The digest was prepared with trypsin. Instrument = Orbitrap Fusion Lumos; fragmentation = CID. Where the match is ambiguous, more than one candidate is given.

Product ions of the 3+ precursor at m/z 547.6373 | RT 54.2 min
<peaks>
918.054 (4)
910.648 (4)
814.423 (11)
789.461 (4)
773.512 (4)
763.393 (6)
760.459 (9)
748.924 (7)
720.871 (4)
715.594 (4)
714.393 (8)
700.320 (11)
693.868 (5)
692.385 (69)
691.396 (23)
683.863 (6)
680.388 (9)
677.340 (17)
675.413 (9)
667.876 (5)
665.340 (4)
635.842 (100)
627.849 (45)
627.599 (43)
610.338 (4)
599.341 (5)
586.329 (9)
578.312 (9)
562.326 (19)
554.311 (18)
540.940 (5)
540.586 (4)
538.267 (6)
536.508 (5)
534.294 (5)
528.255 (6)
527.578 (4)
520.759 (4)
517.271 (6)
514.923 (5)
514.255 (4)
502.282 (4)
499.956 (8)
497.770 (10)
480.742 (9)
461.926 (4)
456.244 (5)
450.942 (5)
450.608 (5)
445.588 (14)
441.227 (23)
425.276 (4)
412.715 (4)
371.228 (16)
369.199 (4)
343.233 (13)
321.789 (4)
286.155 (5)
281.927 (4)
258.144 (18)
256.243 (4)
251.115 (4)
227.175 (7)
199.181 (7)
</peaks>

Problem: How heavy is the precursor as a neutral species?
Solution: A neutral mass of 1639.890 Da follows from (m/z − 1.00728) × 3.

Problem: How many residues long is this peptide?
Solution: A total of 15 residues.

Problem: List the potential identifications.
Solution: SGLIYIIGHPEGEKK
Match probability: 99%

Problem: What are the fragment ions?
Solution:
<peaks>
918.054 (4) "?"
910.648 (4) "?"
814.423 (11) "?"
789.461 (4) "?"
773.512 (4) "?"
763.393 (6) "?"
760.459 (9) "b7"
748.924 (7) "y13 2+"
720.871 (4) "?"
715.594 (4) "?"
714.393 (8) "?"
700.320 (11) "?"
693.868 (5) "?"
692.385 (69) "y12 2+"
691.396 (23) "?"
683.863 (6) "?"
680.388 (9) "?"
677.340 (17) "?"
675.413 (9) "?"
667.876 (5) "?"
665.340 (4) "?"
635.842 (100) "y11 2+"
627.849 (45) "?"
627.599 (43) "?"
610.338 (4) "?"
599.341 (5) "?"
586.329 (9) "?"
578.312 (9) "?"
562.326 (19) "?"
554.311 (18) "y10 2+"
540.940 (5) "?"
540.586 (4) "?"
538.267 (6) "?"
536.508 (5) "?"
534.294 (5) "b5"
528.255 (6) "?"
527.578 (4) "?"
520.759 (4) "?"
517.271 (6) "?"
514.923 (5) "?"
514.255 (4) "?"
502.282 (4) "?"
499.956 (8) "?"
497.770 (10) "y9 2+"
480.742 (9) "?"
461.926 (4) "y12 3+"
456.244 (5) "?"
450.942 (5) "?"
450.608 (5) "?"
445.588 (14) "?"
441.227 (23) "y8 2+"
425.276 (4) "?"
412.715 (4) "y7 2+"
371.228 (16) "b4"
369.199 (4) "?"
343.233 (13) "a4"
321.789 (4) "?"
286.155 (5) "?"
281.927 (4) "?"
258.144 (18) "b3"
256.243 (4) "?"
251.115 (4) "?"
227.175 (7) "int(LI)"
199.181 (7) "int(LI-CO)"
</peaks>